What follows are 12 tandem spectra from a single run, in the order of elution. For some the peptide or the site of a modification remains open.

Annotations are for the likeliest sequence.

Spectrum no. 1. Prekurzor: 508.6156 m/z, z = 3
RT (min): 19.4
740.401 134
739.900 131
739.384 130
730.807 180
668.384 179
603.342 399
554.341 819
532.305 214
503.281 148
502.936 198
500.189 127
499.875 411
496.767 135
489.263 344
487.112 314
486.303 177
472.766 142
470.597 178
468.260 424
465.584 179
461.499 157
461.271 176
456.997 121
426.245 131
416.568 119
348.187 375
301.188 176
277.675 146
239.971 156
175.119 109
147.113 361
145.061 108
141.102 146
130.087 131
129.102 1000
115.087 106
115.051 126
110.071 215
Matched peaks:
147.113 → y1
348.187 → y3
461.271 → y4
532.305 → y5
603.342 → y6
496.767 → b8++
129.102 → y1-H2O
130.087 → y1-NH3
502.936 → precursor-NH3+++
110.071 → imm. H
Assignment: KNHLEGK(gg)AAISNK
Posterior probability: 85%
Competing matches: something else (15%)
Source protein: Bifunctional phosphoribosylaminoimidazole carboxylase/phosphoribosylaminoimidazole succinocarboxamide synthetase (Paics, Q9DCL9); Residues: 47-59; Precursor neutral mass: 1522.825 Da

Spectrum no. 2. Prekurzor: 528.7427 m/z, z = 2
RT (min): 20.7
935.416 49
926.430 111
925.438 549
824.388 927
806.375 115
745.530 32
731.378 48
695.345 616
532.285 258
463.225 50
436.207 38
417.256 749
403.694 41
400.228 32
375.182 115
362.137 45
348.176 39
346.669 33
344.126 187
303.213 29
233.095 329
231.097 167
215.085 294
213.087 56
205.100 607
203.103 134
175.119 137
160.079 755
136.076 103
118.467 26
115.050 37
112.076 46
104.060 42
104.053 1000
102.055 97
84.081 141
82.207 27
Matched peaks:
175.119 → y1
417.256 → y2
532.285 → y3
695.345 → y4
348.176 → y4++
824.388 → y5
925.438 → y6
463.225 → y6++
233.095 → b2
362.137 → b3
400.228 → y2-NH3
806.375 → y5-H2O
403.694 → y5-H2O++
215.085 → b2-H2O
344.126 → b3-H2O
205.100 → a2
203.103 → internal TE-CO
213.087 → internal TE-H2O
231.097 → internal TE
102.055 → imm. E
104.053 → imm. M
136.076 → imm. Y
Assignment: MTEYDK(gg)R
Posterior probability: 99%
Competing matches: none
Source protein: Proto-oncogene vav (Vav1, P27870); Residues: 189-195; Precursor neutral mass: 1055.471 Da

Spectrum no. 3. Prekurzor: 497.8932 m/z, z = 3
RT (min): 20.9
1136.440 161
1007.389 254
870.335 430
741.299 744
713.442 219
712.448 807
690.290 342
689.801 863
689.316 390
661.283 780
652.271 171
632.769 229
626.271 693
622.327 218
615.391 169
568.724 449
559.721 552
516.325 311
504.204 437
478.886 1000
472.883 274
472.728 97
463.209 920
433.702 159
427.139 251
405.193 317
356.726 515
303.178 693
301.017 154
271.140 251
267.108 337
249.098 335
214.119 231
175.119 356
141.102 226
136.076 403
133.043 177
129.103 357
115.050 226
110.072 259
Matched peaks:
175.119 → y1
303.178 → y3
463.209 → y4
626.271 → y5
741.299 → y6
870.335 → y7
1007.389 → y8
504.204 → y8++
1136.440 → y9
568.724 → y9++
689.801 → y10++
622.327 → b4
433.702 → b6++
559.721 → y9-H2O++
249.098 → internal EH-H2O
267.108 → internal EH
110.072 → imm. H
133.043 → imm. C(cam)
136.076 → imm. Y
Assignment: LK(gg)EHEDYC(cam)GAR
Posterior probability: 99%
Competing matches: none
Source protein: TRAF-type zinc finger domain-containing protein 1 (Trafd1, Q3UDK1); Residues: 102-112; Precursor neutral mass: 1490.658 Da

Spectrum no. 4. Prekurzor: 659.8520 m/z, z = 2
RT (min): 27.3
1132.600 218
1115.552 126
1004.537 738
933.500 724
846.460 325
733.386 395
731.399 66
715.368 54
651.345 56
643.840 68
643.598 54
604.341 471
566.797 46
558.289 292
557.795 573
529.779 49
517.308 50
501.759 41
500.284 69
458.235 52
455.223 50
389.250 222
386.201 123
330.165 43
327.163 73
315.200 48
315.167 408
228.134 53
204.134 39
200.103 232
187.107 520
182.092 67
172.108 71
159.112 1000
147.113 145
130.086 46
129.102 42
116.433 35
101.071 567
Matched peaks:
147.113 → y1
389.250 → y2
517.308 → y3
604.341 → y4
733.386 → y5
846.460 → y6
933.500 → y7
1004.537 → y8
1132.600 → y9
566.797 → y9++
187.107 → b2
315.167 → b3
386.201 → b4
715.368 → b7
129.102 → y1-H2O
130.086 → y1-NH3
500.284 → y3-NH3
557.795 → y9-H2O++
558.289 → y9-NH3++
455.223 → b5-H2O
159.112 → a2
651.345 → precursor-NH3++
172.108 → internal QA-CO
200.103 → internal QA
228.134 → internal VQ
330.165 → internal SLE
458.235 → internal SQK(gg)
101.071 → imm. Q
Assignment: SVQASLESQK(gg)K
Posterior probability: 99%
Competing matches: none
Source protein: Tumor necrosis factor alpha-induced protein 3 (Tnfaip3, Q60769); Residues: 72-82; Precursor neutral mass: 1317.689 Da

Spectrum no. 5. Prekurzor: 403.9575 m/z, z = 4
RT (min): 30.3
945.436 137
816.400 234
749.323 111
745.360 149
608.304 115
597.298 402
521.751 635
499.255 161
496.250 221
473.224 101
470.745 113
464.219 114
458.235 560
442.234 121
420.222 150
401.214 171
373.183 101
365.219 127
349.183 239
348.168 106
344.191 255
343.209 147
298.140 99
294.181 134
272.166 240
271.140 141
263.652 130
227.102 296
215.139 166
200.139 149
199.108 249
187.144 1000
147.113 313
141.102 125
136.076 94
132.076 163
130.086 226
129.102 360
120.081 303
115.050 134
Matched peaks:
147.113 → y1
294.181 → y2
365.219 → y3
608.304 → y5
745.360 → y6
373.183 → y6++
816.400 → y7
945.436 → y8
473.224 → y8++
521.751 → y9++
348.168 → y9+++
344.191 → b2
458.235 → b3
129.102 → y1-H2O
130.086 → y1-NH3
464.219 → y8-H2O++
199.108 → internal PE-CO
227.102 → internal PE
298.140 → internal PEA
120.081 → imm. F
Assignment: TK(gg)NIPEAHQDAFK
Posterior probability: 99%
Competing matches: none
Source protein: ATP-dependent zinc metalloprotease YME1L1 (Yme1l1, O88967); Residues: 199-211; Precursor neutral mass: 1611.801 Da

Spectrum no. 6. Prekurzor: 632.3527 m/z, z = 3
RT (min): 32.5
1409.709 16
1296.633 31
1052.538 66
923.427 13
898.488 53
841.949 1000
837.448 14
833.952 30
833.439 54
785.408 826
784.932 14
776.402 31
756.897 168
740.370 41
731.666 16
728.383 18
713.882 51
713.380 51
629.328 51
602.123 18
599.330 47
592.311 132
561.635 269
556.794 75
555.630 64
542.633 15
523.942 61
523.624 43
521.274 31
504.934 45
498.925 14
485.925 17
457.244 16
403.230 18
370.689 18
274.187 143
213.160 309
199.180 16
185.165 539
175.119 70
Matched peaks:
175.119 → y1
274.187 → y2
403.230 → y3
629.328 → y5
457.244 → y7++
521.274 → y8++
556.794 → y9++
592.311 → y10++
713.380 → y11++
756.897 → y12++
785.408 → y13++
523.942 → y13+++
841.949 → y14++
561.635 → y14+++
898.488 → y15++
599.330 → y15+++
213.160 → b2
776.402 → y13-H2O++
833.439 → y14-NH3++
185.165 → a2
713.882 → y11++ isotope
Assignment: VILGSK(gg)AAQQRPEEVR
Posterior probability: 99%
Competing matches: none
Precursor neutral mass: 1894.036 Da

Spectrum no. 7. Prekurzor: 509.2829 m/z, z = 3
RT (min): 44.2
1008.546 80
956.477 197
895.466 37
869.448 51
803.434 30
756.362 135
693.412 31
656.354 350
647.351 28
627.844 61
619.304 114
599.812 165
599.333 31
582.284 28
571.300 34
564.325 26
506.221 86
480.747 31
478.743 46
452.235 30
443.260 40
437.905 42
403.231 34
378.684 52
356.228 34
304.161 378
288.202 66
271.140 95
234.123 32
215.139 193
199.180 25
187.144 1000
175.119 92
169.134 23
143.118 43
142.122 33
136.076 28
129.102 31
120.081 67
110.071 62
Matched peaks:
175.119 → y1
304.161 → y2
506.221 → y4
619.304 → y5
756.362 → y6
378.684 → y6++
869.448 → y7
956.477 → y8
478.743 → y8++
599.812 → y9++
656.354 → y10++
437.905 → y10+++
215.139 → b2
647.351 → y10-H2O++
187.144 → a2
356.228 → internal LK(gg)
443.260 → internal LK(gg)S
110.071 → imm. H
Assignment: TILK(gg)SIHLSDER
Posterior probability: 99%
Competing matches: none
Source protein: Prolow-density lipoprotein receptor-related protein 1 (Lrp1, Q91ZX7); Residues: 2208-2219; Precursor neutral mass: 1524.827 Da

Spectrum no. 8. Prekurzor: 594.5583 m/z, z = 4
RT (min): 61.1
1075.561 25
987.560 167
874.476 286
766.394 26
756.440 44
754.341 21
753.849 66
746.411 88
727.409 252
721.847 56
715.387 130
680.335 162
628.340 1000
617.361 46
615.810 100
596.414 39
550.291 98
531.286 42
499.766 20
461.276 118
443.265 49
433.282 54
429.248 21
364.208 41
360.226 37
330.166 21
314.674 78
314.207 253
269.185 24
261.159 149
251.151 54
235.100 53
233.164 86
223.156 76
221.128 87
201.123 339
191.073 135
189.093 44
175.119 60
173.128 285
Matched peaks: none
Assignment: unidentified
Precursor neutral mass: 2374.204 Da
A peptide near this m/z would explain some peaks: SILFVPTSAPR/2 at m/z 594.34, with y1 175.119, b2 201.123, b3 314.207, b4 461.276, y5 531.286, y6 628.340, y7 727.409, y8 874.476, y9 987.560

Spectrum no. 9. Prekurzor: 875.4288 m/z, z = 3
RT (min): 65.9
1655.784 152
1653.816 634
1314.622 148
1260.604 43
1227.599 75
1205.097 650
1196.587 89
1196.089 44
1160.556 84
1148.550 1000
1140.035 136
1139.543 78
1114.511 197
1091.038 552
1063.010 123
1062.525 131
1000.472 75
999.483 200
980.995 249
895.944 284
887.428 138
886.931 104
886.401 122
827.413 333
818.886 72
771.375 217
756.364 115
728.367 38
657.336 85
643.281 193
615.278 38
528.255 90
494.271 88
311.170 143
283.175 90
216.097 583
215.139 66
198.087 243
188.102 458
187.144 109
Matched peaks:
494.271 → y4
657.336 → y5
771.375 → y6
886.401 → y7
999.483 → y8
1114.511 → y9
1227.599 → y10
1314.622 → y11
1653.816 → y13
827.413 → y13++
895.944 → y14++
980.995 → y16++
1062.525 → y17++
1091.038 → y18++
1148.550 → y19++
1205.097 → y20++
216.097 → b2
1139.543 → b19++
886.931 → y14-H2O++
887.428 → y14-NH3++
1140.035 → y19-NH3++
1196.089 → y20-H2O++
1196.587 → y20-NH3++
198.087 → b2-H2O
311.170 → b3-H2O
188.102 → a2
187.144 → internal TL-CO
215.139 → internal TL
Assignment: NTLDGYGIHPK(gg)SIDLDNYFTAR
Posterior probability: 99%
Competing matches: none
Source protein: Endoplasmic reticulum membrane sensor NFE2L1 (Nfe2l1, Q61985); Residues: 60-81; Precursor neutral mass: 2623.265 Da

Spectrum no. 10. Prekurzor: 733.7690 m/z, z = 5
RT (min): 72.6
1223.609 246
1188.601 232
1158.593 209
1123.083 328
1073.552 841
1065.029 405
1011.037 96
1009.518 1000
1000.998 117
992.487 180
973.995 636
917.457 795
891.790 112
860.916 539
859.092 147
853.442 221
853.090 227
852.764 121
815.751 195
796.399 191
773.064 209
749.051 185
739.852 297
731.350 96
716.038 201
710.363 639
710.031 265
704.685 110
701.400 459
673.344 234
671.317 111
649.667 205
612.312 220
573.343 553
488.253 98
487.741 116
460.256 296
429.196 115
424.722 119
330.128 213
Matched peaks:
488.253 → y8++
671.317 → y11++
739.852 → y12++
796.399 → y13++
860.916 → y14++
917.457 → y15++
973.995 → y16++
649.667 → y16+++
1009.518 → y17++
673.344 → y17+++
1073.552 → y18++
716.038 → y18+++
1123.083 → y19++
749.051 → y19+++
1158.593 → y20++
815.751 → y21+++
891.790 → y23+++
460.256 → b4
573.343 → b5
701.400 → b6
424.722 → b7++
992.487 → b9
859.092 → b23+++
731.350 → y12-NH3++
1000.998 → y17-NH3++
1065.029 → y18-NH3++
487.741 → b9-H2O++
330.128 → internal EEA
429.196 → internal VEEA
Assignment: KM(ox)ALIQM(ox)GSVEEAVQALIELHNHDLGENHHLR
Posterior probability: 99%
Competing matches: none
Source protein: Polypyrimidine tract-binding protein 1 (Ptbp1, P17225); Residues: 516-547; Precursor neutral mass: 3663.809 Da

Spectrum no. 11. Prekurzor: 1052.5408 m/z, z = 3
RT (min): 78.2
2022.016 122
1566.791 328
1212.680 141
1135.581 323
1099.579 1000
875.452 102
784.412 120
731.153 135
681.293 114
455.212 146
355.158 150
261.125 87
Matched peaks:
1099.579 → y9
1212.680 → y10
1566.791 → y14
261.125 → b2
681.293 → b5
1135.581 → b8
455.212 → internal PVEE
Assignment: LM(ox)YQELK(gg)VPVEEPAGELPLNEIEAWK
Posterior probability: 60%
Competing matches: something else (40%)
Precursor neutral mass: 3154.601 Da

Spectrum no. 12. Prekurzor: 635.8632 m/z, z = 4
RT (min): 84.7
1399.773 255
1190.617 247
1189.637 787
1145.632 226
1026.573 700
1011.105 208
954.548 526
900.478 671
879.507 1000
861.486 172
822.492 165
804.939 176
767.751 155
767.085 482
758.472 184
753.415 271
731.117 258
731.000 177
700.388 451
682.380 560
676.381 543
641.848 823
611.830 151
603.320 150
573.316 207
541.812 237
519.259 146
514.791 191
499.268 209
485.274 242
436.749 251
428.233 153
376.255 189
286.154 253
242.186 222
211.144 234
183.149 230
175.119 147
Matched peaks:
376.255 → y3
822.492 → y6
879.507 → y7
1026.573 → y8
1189.637 → y9
1399.773 → y11
700.388 → y11++
767.085 → y19+++
242.186 → b2
514.791 → b9++
Assignment: LKPGLEKDFLPLYFGWFLTKK
Posterior probability: 90%
Competing matches: none
Source protein: 2',3'-cyclic-nucleotide 3'-phosphodiesterase (Cnp, P16330); Residues: 176-196; Precursor neutral mass: 2539.424 Da

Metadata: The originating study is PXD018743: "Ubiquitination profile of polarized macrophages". The sample was obtained from Mus musculus. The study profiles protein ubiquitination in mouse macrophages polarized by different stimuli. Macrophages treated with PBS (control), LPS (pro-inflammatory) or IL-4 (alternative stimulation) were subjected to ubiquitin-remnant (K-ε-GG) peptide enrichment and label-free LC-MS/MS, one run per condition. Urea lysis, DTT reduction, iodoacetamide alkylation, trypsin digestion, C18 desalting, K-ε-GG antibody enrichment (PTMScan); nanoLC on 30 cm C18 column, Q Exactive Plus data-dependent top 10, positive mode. Protease used: trypsin. Acquired with HCD fragmentation.